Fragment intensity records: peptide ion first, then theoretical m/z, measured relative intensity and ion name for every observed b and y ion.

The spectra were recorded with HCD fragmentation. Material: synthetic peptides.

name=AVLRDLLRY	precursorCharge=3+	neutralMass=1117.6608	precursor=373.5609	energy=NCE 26
171.113|4 "b2";418.243|3 "y6++";451.266|2 "y3";474.785|100 "y7++";524.319|26 "y8++";564.350|1 "y4";679.377|2 "y5"

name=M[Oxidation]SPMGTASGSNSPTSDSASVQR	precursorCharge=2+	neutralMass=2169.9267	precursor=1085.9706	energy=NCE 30
175.119|7 "y1";235.075|6 "b2";303.178|11 "y2";332.127|2 "b3";402.246|7 "y3";463.168|6 "b4";489.278|12 "y4";520.189|2 "b5";560.315|5 "y5";621.237|5 "b6"
647.347|16 "y6";692.274|3 "b7";762.374|5 "y7";779.306|3 "b8";849.406|8 "y8";854.890|6 "y18++";950.454|3 "y9";968.937|100 "y20++";1012.453|4 "y21++";1047.506|44 "y10"
1124.435|6 "b12";1134.539|21 "y11";1248.582|11 "y12";1335.614|9 "y13";1392.635|21 "y14";1479.667|28 "y15";1550.704|13 "y16";1651.752|5 "y17";1708.773|7 "y18"

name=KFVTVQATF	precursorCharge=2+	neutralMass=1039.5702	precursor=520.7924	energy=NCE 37
166.086|100 "y1";267.134|28 "y2";276.171|5 "b2";375.239|10 "b3";466.230|3 "y4";476.287|11 "b4";575.355|28 "b5";703.414|18 "b6";774.451|10 "b7"

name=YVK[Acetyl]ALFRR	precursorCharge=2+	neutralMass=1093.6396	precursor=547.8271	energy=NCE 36
175.119|100 "y1";263.139|27 "b2";296.190|4 "y4++";331.220|4 "y2";331.708|8 "y5++";416.761|56 "y6++";433.245|48 "b3";466.295|64 "y7++";478.288|11 "y3";504.282|17 "b4"
591.373|15 "y4";617.366|5 "b5";662.410|30 "y5";832.515|38 "y6";920.535|22 "b7";931.584|5 "y7"